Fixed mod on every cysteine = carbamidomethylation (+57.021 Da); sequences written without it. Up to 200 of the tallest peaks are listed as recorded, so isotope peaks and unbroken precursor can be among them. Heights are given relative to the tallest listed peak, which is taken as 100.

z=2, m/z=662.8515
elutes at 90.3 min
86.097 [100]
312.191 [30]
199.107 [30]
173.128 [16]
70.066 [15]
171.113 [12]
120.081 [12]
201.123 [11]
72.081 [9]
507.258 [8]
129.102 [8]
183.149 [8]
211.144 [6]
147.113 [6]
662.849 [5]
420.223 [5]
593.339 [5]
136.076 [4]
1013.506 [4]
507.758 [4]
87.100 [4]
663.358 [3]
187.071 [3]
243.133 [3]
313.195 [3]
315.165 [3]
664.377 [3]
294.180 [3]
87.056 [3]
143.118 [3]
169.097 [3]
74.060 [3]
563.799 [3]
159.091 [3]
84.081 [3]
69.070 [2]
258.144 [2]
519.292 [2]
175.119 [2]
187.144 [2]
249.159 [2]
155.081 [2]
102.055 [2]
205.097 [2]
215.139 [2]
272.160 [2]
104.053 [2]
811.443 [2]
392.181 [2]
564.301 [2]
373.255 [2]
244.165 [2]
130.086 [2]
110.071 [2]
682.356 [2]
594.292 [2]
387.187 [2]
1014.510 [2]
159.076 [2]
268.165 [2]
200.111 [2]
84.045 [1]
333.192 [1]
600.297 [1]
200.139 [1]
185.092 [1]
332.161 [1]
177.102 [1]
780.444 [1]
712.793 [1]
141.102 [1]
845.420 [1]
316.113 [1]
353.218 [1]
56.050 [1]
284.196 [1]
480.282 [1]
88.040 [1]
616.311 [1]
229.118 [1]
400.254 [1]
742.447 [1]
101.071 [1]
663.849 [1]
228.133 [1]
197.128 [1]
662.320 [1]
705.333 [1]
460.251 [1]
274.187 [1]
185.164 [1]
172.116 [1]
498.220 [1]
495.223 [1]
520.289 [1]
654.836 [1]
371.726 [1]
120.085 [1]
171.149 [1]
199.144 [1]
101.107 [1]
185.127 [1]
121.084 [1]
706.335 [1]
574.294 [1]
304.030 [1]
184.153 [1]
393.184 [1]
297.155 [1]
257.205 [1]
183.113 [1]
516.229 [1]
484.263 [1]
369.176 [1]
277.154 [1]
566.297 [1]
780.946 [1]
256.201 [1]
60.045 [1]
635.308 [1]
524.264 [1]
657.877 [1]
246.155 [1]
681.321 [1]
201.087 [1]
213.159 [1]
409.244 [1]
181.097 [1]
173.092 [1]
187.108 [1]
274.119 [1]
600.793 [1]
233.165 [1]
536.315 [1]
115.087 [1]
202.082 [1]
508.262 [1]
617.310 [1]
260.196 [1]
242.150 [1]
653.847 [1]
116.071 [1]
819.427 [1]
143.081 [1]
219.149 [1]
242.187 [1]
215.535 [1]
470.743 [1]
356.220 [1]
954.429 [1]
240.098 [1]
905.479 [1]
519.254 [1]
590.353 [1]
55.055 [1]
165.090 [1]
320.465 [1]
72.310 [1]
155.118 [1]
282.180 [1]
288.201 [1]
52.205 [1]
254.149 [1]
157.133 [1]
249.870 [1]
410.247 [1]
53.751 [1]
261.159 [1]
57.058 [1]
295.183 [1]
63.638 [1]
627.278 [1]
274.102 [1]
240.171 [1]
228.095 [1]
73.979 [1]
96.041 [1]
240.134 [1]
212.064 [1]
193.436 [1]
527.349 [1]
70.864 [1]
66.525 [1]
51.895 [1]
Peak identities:
- 147.113: y(1)
- 333.192: y(2)
- 420.223: y(3)
- 519.292: y(4)
- 682.356: y(5)
- 845.420: y(6)
- 1013.506: y(8)
- 507.258: y(8) 2+
- 563.799: y(9) 2+
- 199.107: b(2)
- 312.191: b(3)
- 409.244: b(4)
- 480.282: b(5)
- 905.479: b(8)
- 129.102: y(1)-H2O
- 130.086: y(1)-NH3
- 181.097: b(2)-H2O
- 294.180: b(3)-H2O
- 74.060: a(1)
- 171.113: a(2)
- 284.196: a(3)
- 653.847: precursor-H2O 2+
- 662.849: precursor 2+
- 141.102: int(PA-CO)
- 169.097: int(PA)
- 183.149: int(PI-CO)
- 187.108: int(VS)
- 211.144: int(PI)
- 274.119: int(SW)
- 282.180: int(IPA)
- 332.161: int(PAY)
- 495.223: int(PAYY)
- 594.292: int(PAYYV)
- 681.321: int(PAYYVS)
- 60.045: imm(S)
- 70.066: imm(P)
- 72.081: imm(V)
- 84.081: imm(K-NH3)
- 86.097: imm(L/I)
- 101.107: imm(K)
- 136.076: imm(Y)
- 159.091: imm(W)
- 87.100: imm(L/I) M+1
- 172.116: a(2) M+1
- 184.153: int(PI-CO) M+1
- 200.111: b(2) M+1
- 295.183: b(3)-H2O M+1
- 313.195: b(3) M+1
- 507.758: y(8) 2+ M+1
- 508.262: y(8) 2+ M+2
- 564.301: y(9) 2+ M+1
- 1014.510: y(8) M+1
Sequence: TPIPAYYVSWK
Assignment confidence: 99%
PTMs: none | Explained intensity: 64% | Cleavages seen: 9 of 10 | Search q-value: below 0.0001 | Protein: alanine--glyoxylate transaminase (CNAG_07808, J9VIR0) | Position in protein: 226-236 | Measured neutral mass: 1323.688 Da | Residues the ladder does not order: T1-P2

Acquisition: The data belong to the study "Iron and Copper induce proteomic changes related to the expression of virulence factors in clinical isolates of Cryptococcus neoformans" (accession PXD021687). organism=Cryptococcus neoformans VNI. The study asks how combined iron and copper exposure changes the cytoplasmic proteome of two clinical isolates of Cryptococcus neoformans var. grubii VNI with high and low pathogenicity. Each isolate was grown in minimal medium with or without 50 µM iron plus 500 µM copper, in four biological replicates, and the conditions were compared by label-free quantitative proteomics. Sample conditions: strain: clinical isolate 2807 (VNI); material: cytoplasmic protein extract of yeast cells; medium: minimal medium. Enzymatic digestion was performed using trypsin. The mass spectrometer used for acquisition was Q Exactive HF.